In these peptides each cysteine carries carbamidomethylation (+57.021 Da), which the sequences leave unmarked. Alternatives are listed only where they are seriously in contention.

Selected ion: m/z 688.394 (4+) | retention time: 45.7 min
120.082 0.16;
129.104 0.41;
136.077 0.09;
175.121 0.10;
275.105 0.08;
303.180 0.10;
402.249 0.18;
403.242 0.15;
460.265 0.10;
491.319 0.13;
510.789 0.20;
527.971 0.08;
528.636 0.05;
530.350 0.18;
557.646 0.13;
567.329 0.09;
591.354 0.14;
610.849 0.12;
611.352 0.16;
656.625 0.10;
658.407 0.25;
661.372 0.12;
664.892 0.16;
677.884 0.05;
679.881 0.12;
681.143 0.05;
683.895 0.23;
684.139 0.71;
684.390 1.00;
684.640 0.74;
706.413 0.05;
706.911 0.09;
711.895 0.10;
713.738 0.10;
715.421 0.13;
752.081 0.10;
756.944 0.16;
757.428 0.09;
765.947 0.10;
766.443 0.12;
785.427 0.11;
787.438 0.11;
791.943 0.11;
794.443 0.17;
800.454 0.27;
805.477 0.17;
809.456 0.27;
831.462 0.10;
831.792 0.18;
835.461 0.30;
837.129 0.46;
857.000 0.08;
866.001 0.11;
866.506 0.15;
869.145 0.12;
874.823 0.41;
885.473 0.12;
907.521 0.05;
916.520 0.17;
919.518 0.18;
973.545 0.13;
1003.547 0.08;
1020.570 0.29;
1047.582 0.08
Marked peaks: y1 at 175.121, y2 at 303.180, y3 at 402.249, y4 at 530.350, y5 at 658.407, y6 at 805.477, y6²⁺ at 403.242, y7 at 919.518, y7²⁺ at 460.265, y8 at 1020.570, y8²⁺ at 510.789, y9²⁺ at 567.329, y10²⁺ at 610.849, y11²⁺ at 661.372, y12²⁺ at 711.895, y13²⁺ at 785.427, y15²⁺ at 885.473, y20³⁺ at 794.443, y21³⁺ at 837.129, y22³⁺ at 874.823, b8²⁺ at 491.319, b10²⁺ at 591.354, b11²⁺ at 664.892, b12²⁺ at 715.421, b13²⁺ at 765.947, b14²⁺ at 809.456, b15²⁺ at 866.001, b16²⁺ at 916.520, b16³⁺ at 611.352, b17²⁺ at 973.545, y8-NH3 at 1003.547, b12-H2O²⁺ at 706.413, b12-NH3²⁺ at 706.911, b13-H2O²⁺ at 756.944, b13-NH3²⁺ at 757.428, b14-H2O²⁺ at 800.454, b15-H2O²⁺ at 857.000, b16-H2O²⁺ at 907.521, p-H2O⁴⁺ at 683.895, p-NH3⁴⁺ at 684.139, F immonium at 120.082, p-NH3⁴⁺ isotope at 684.390, p-NH3⁴⁺ 2nd isotope at 684.640, b13²⁺ isotope at 766.443, b15²⁺ isotope at 866.506
Match: KIQKDRLVAEFTTSLTNFQKVQR
How sure: confident
Modified residues: none; Chemical formula: C122H204N36O36; From protein: Syntaxin-7 (STX7, O15400); Position in protein: 87-109

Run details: organism=Homo sapiens. Protease: trypsin. Fragmentation by HCD.